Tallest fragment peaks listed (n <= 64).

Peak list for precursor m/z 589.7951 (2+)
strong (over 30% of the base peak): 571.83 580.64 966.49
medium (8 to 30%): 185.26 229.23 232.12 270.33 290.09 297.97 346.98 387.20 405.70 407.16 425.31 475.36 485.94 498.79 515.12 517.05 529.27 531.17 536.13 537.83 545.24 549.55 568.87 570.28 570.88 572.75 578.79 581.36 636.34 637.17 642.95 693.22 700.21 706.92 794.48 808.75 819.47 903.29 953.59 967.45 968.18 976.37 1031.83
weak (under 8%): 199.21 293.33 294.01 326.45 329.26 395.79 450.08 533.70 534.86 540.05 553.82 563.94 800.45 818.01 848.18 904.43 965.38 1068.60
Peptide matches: {"VIGDTGGSM[Oxidation]LGR": "99%"}
Modified residues: oxidation on M9 | Formula: C47H83N15O18S | Precursor mass error: -0.4 ppm | Share of listed intensity explained: 24% | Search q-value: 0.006 | Protein match: Clp R domain-containing protein (KP509_07G005700, A0A8T2UE36) | Neutral mass: 1177.576 Da | Order taken from the database: V1-I2, G7-L10, G11-R12
Peak annotations: y10+ at 966.49, precursor-H2O++ at 580.64, y8+ at 794.48, y7+ at 693.22, y10+ 13C at 967.45, y2+ at 232.12, y6+ at 636.34, b3+ at 270.33, a2+ at 185.26

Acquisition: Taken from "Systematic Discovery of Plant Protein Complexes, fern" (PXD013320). Sample organism: Ceratopteris richardii. Recorded for this sample: run type: fraction series; material: frond extract; extract: native extract, size exclusion chromatography. The proteins had been digested by trypsin. The instrument in this experiment was Orbitrap Fusion. MS2 resolution: low (0.5 m/z tolerance).